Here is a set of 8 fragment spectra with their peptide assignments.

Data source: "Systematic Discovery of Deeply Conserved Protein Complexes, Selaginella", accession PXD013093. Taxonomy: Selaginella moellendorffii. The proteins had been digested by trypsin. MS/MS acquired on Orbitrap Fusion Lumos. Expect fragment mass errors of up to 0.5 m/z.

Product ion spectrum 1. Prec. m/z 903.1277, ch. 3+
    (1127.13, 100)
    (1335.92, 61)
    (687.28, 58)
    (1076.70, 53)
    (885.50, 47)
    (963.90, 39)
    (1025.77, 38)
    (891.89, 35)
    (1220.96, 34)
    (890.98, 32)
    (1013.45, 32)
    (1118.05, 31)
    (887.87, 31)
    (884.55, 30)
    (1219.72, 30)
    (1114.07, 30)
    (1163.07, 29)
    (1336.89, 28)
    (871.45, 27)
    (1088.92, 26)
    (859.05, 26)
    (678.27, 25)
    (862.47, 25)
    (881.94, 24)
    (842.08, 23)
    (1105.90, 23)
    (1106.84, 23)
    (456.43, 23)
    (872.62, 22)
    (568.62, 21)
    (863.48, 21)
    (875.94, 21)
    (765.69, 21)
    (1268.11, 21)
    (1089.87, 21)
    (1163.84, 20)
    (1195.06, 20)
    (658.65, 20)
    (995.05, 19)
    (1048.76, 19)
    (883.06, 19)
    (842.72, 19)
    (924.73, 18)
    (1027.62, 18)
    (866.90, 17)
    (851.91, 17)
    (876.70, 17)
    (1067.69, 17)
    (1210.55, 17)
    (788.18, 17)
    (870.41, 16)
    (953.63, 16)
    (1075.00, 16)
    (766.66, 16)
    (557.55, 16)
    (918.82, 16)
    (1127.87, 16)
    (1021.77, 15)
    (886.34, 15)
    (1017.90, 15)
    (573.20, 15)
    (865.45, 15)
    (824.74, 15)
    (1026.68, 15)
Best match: GPLDNWVTHLSDPLHTTIIDTFSK, 90%
Modifications: none
Calculated monoisotopic mass: 2706.3653 Da
Matched intensity: 24%
Backbone bonds with an ion: 7 of 23
Residues the ladder does not order: P2-W6, T8-L10, S11-D12, P13-H15, T17-K24
Peak identities: 924.73 y8 | 1025.77 y9 | 687.28 y12++ | 788.18 y14++ | 963.90 y17++ | 1013.45 y18++ | 884.55 y23+++ | 1335.92 b12 | 842.08 b15++ | 1220.96 y21++ or b11 | 1026.68 y9 M+1 | 1336.89 b12 M+1

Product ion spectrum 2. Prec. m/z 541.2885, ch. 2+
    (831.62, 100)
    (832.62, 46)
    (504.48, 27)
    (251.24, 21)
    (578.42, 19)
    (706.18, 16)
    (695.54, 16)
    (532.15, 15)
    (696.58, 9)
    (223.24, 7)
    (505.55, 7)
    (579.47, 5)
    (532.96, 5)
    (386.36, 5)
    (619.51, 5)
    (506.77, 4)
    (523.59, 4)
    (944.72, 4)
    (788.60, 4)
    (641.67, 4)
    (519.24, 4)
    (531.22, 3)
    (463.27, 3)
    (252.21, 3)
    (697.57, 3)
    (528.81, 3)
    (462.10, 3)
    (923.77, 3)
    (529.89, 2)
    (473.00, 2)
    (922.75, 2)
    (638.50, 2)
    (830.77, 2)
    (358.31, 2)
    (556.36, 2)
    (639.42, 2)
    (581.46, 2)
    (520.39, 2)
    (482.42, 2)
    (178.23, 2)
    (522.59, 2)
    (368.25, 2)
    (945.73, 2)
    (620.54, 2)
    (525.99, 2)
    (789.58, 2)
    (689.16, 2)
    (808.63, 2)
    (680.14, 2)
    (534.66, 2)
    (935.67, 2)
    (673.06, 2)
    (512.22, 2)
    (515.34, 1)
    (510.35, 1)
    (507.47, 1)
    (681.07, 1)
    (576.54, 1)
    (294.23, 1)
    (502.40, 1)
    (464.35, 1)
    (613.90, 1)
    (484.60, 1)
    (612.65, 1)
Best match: HLPDDPIFK, 99%
Modifications: none
Calculated monoisotopic mass: 1080.5604 Da
Matched intensity: 66%
Backbone bonds with an ion: 5 of 8
Residues the ladder does not order: P3-D4, P6-I7, F8-K9
Peak identities: 504.48 y4 | 619.51 y5 | 831.62 y7 | 944.72 y8 | 473.00 y8++ | 251.24 b2 | 463.27 b4 | 578.42 b5 | 788.60 b7 | 223.24 a2 | 532.15 precursor-H2O++ | 464.35 b4 M+1 | 505.55 y4 M+1 | 579.47 b5 M+1 | 620.54 y5 M+1 | 789.58 b7 M+1 | 832.62 y7 M+1 | 945.73 y8 M+1

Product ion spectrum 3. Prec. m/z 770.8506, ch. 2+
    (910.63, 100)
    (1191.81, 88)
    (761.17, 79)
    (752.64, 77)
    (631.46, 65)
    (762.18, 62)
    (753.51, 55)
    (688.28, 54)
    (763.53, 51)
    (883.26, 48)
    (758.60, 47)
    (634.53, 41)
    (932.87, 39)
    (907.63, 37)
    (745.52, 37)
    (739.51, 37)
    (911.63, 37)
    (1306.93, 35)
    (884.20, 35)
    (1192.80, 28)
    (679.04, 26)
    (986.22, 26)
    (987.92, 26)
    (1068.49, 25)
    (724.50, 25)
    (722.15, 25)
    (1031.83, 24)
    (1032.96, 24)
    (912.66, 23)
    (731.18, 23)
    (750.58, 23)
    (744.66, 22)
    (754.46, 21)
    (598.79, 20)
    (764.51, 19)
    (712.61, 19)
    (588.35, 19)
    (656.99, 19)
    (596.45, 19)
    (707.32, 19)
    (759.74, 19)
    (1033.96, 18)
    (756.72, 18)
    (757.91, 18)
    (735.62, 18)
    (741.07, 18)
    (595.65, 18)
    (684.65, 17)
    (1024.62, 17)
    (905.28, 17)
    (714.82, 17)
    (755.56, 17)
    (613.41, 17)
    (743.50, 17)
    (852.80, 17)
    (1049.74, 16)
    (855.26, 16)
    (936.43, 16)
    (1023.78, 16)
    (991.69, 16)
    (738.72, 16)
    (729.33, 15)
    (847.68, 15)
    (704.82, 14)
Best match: SM(+15.99)DPALFESSVGER, 90%
Modifications: oxidation on M2
Calculated monoisotopic mass: 1539.6875 Da
Matched intensity: 30%
Backbone bonds with an ion: 6 of 13
Residues the ladder does not order: S1-M2, P4-A5, S9-R14
Peak identities: 634.53 y6 | 763.53 y7 | 910.63 y8 | 1023.78 y9 | 1191.81 y11 | 596.45 y11++ | 1306.93 y12 | 631.46 b6 | 907.63 b8 | 613.41 b6-H2O | 750.58 a7 | 764.51 y7 M+1 | 911.63 y8 M+1 | 1192.80 y11 M+1

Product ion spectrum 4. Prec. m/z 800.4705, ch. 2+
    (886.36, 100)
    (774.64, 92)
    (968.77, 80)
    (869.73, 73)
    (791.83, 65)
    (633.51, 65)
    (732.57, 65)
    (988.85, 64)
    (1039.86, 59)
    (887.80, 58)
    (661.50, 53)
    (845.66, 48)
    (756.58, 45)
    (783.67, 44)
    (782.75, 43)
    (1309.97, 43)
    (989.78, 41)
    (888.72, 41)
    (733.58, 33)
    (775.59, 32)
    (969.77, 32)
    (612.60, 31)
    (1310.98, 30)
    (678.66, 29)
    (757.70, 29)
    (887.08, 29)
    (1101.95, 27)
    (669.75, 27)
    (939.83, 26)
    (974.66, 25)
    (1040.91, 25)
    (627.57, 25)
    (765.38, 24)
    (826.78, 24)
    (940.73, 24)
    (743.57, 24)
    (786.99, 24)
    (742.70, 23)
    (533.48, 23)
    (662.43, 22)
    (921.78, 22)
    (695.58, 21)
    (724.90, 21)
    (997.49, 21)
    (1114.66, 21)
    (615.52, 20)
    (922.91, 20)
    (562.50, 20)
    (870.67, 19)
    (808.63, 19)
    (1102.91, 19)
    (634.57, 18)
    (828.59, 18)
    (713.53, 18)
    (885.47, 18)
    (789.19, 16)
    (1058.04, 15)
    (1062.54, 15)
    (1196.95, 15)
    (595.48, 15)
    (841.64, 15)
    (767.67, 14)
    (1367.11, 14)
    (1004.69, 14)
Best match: TNVALLTILQELGSK, 99%
Modifications: none
Calculated monoisotopic mass: 1598.9243 Da
Matched intensity: 39%
Backbone bonds with an ion: 7 of 14
Residues the ladder does not order: T1-L5, E11-L12, G13-K15
Peak identities: 533.48 y5 | 661.50 y6 | 774.64 y7 | 887.80 y8 | 988.85 y9 | 1101.95 y10 | 612.60 b6 | 713.53 b7 | 826.78 b8 | 939.83 b9 | 1309.97 b12 | 595.48 b6-NH3 | 695.58 b7-H2O | 808.63 b8-H2O | 921.78 b9-H2O | 1196.95 b11 or y11-H2O | 1367.11 b13 or y13-H2O | 791.83 precursor-H2O++ | 662.43 y6 M+1 | 775.59 y7 M+1 | 888.72 y8 M+1 | 989.78 y9 M+1 | 1102.91 y10 M+1 | 1310.98 b12 M+1

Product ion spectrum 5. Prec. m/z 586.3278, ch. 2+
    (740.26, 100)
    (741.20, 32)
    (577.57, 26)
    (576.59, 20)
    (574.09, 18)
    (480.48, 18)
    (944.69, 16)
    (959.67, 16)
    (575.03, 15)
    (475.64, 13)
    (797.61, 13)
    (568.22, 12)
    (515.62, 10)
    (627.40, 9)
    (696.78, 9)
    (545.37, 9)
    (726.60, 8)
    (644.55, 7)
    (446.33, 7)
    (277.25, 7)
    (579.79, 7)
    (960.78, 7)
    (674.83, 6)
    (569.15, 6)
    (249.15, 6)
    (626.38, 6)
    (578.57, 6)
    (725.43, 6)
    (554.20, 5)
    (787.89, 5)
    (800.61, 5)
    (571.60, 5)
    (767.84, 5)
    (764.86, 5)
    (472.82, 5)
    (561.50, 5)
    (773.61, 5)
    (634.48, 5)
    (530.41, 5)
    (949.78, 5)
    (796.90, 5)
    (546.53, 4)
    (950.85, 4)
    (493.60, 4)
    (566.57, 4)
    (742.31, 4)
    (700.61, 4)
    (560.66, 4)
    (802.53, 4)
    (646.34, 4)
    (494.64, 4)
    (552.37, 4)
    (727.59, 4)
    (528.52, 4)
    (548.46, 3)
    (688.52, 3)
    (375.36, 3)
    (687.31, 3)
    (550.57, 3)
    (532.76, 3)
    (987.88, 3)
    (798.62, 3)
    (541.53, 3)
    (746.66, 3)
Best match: LVWEVVAAER, 99%
Modifications: none
Calculated monoisotopic mass: 1170.6397 Da
Matched intensity: 25%
Backbone bonds with an ion: 6 of 9
Residues the ladder does not order: L1-V2, A8-R10
Peak identities: 375.36 y3 | 446.33 y4 | 545.37 y5 | 644.55 y6 | 773.61 y7 | 959.67 y8 | 480.48 y8++ | 528.52 b4 | 627.40 b5 | 726.60 b6 | 797.61 b7 | 577.57 precursor-H2O++ | 546.53 y5 M+1 | 727.59 b6 M+1 | 798.62 b7 M+1 | 960.78 y8 M+1

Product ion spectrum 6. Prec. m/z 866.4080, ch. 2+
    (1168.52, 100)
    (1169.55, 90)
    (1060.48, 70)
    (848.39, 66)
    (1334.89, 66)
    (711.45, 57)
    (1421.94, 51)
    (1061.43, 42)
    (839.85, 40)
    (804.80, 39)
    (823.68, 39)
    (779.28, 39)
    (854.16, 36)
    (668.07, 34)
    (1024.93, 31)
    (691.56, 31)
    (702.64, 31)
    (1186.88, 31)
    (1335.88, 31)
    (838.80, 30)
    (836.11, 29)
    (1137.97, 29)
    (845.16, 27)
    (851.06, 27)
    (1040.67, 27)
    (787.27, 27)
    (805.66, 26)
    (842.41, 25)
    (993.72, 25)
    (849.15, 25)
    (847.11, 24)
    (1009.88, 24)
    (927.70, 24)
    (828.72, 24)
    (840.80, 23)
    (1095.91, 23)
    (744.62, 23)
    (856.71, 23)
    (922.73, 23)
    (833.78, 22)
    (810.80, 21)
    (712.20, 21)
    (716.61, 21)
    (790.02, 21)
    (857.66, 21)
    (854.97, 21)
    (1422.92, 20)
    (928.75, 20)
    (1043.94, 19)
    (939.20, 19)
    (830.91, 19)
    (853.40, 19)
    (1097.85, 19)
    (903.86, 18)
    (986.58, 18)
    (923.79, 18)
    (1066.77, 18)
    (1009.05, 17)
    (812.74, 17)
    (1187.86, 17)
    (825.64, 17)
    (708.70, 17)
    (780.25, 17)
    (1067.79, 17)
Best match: YFSPDEAVDYGLIDK, 98%
Modifications: none
Calculated monoisotopic mass: 1730.8039 Da
Matched intensity: 19%
Backbone bonds with an ion: 6 of 14
Taxon: Selaginella moellendorffii
Residues the ladder does not order: Y1-F2, P4-E6, Y10-K15
Peak identities: 708.70 y6 | 823.68 y7 | 922.73 y8 | 993.72 y9 | 1334.89 y12 | 668.07 y12++ | 1421.94 y13 | 711.45 y13++ or a6 | 1335.88 y12 M+1 | 1422.92 y13 M+1

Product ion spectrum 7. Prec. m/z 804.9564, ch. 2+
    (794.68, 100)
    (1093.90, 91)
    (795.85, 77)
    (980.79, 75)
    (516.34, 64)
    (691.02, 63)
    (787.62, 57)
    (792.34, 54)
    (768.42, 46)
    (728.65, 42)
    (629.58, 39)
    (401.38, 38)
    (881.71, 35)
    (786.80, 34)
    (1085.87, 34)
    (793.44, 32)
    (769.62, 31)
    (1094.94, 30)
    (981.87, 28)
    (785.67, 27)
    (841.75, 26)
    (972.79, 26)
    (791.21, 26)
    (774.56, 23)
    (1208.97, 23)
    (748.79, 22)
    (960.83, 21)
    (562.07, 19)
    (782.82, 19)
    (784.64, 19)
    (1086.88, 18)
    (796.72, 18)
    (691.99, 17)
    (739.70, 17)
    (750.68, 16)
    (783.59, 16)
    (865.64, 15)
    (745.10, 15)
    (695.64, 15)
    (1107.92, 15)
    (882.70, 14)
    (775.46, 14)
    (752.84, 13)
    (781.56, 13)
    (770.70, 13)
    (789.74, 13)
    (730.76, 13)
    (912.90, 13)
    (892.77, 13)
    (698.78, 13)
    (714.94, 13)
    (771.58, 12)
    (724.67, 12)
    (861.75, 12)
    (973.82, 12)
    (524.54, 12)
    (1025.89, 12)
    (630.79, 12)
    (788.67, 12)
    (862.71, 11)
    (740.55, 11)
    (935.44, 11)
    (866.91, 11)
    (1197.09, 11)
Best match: IDPVVIMLVIDPER, 99%
Modifications: none
Calculated monoisotopic mass: 1607.8957 Da
Matched intensity: 42%
Backbone bonds with an ion: 9 of 13
Residues the ladder does not order: P3-V5, P12-R14
Peak identities: 401.38 y3 | 516.34 y4 | 629.58 y5 | 728.65 y6 | 841.75 y7 | 972.79 y8 | 1085.87 y9 | 691.02 y12++ | 748.79 y13++ | 524.54 b5 | 881.71 b8 | 980.79 b9 | 1093.90 b10 | 1208.97 b11 | 750.68 b7-H2O | 882.70 b8 M+1 | 973.82 y8 M+1 | 981.87 b9 M+1 | 1086.88 y9 M+1 | 1094.94 b10 M+1

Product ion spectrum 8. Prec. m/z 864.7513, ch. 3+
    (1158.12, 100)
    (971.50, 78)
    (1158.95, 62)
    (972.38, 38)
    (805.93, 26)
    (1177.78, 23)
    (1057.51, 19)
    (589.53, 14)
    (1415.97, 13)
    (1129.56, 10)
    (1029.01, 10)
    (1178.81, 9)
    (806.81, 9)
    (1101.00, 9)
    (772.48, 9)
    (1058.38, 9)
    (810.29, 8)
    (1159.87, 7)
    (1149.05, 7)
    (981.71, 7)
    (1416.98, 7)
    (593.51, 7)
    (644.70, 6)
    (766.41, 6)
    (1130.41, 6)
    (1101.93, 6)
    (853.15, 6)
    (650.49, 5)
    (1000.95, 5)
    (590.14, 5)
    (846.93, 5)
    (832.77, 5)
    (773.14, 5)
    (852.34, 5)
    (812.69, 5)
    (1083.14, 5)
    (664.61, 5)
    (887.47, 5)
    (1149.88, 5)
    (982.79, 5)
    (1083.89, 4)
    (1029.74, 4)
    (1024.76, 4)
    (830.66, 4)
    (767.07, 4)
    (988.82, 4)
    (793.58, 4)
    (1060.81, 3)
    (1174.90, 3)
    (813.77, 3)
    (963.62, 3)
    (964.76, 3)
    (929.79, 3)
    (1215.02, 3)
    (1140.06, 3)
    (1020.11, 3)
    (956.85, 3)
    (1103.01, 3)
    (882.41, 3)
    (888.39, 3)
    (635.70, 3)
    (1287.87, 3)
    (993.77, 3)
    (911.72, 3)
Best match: AGTPTPTGFVMNLQPSEAEAGFDVR, 90%
Modifications: none
Calculated monoisotopic mass: 2591.2326 Da
Matched intensity: 18%
Backbone bonds with an ion: 9 of 24
Residues the ladder does not order: A1-F9, N12-Q14, P15-S16, E17-A18, F22-R25
Peak identities: 593.51 y5 | 664.61 y6 | 793.58 y7 | 993.77 y9 | 1177.78 y11 | 589.53 y11++ | 767.07 y14++ | 832.77 y15++ | 830.66 b9 | 929.79 b10 | 1060.81 b11 | 1415.97 b14 | 1029.01 b21++ | 911.72 b10-H2O | 1178.81 y11 M+1 | 1416.98 b14 M+1